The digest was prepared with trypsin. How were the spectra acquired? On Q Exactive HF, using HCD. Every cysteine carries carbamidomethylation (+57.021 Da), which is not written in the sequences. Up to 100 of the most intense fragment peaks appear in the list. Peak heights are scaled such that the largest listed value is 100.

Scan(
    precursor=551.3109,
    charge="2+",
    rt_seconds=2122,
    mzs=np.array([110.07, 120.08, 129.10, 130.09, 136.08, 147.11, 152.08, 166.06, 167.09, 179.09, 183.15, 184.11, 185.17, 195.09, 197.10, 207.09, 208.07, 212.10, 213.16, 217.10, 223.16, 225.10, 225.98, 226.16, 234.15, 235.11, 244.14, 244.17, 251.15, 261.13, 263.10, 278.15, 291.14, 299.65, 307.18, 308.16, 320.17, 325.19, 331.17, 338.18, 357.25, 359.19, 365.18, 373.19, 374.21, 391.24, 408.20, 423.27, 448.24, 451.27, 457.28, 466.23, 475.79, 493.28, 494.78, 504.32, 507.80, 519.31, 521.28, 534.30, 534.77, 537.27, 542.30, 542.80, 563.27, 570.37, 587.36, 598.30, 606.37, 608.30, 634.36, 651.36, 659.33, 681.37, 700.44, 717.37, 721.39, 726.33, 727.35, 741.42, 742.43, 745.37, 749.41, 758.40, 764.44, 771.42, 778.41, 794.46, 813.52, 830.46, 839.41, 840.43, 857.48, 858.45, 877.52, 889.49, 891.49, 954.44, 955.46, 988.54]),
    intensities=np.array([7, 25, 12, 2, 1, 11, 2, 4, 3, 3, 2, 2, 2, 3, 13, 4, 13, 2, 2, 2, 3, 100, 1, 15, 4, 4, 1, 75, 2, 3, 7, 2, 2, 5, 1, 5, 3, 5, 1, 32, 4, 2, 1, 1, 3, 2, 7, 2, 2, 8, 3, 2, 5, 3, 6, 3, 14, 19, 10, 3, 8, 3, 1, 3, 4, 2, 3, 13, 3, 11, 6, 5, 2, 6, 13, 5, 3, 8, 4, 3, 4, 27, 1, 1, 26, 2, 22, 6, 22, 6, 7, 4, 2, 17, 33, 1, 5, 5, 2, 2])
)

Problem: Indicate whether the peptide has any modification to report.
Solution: Reportable modification: yes; oxidation on M5.

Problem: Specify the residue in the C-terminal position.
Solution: Lysine, i.e. K.

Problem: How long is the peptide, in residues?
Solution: Residue count: 9.

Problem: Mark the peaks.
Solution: 147.11 [y1 +K]; 244.17 [y2 +P]; 357.25 [y3 +L]; 504.32 [y4 +F]; 651.36 [y5 +M[Oxidation]]; 764.44 [y6 +L]; 877.52 [y7 +I]; 507.80 [y8 2+ +H]; 225.10 [b2 +SH]; 338.18 [b3 +I]; 451.27 [b4 +L]; 598.30 [b5 +M[Oxidation]]; 299.65 [b5 2+]; 745.37 [b6 +F]; 373.19 [b6 2+]; 858.45 [b7 +L]; 129.10 [y1-H2O]; 130.09 [y1-NH3]; 226.16 [y2-H2O]; 587.36 [y5-CH4SO]; 700.44 [y6-CH4SO]; 374.21 [y6-NH3 2+]; 813.52 [y7-CH4SO]; 475.79 [y8-CH4SO 2+]; 207.09 [b2-H2O]; 320.17 [b3-H2O]; 681.37 [b6-CH4SO]; 794.46 [b7-CH4SO]; 197.10 [a2]; 423.27 [a4]; 717.37 [a6]; 830.46 [a7]; 519.31 [precursor-CH4SO 2+]; 542.30 [precursor-H2O 2+]; 223.16 [internal-HI-CO]; 251.15 [internal-HI]; 261.13 [internal-LM[Oxidation]]; 408.20 [internal-LM[Oxidation]F]; 521.28 [internal-ILM[Oxidation]F]; 110.07 [imm. H]; 120.08 [imm. F]

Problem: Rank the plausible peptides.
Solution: SHILM[Oxidation]FLPK (confidence 0.99)
Probable co-eluting peptide: FDLYDVDSK, charge 2, m/z 551.26; its peaks: 234.15 [y2]; 263.10 [b2]; 448.24 [y4]; 563.27 [y5]; 726.33 [y6]; 839.41 [y7]; 954.44 [y8]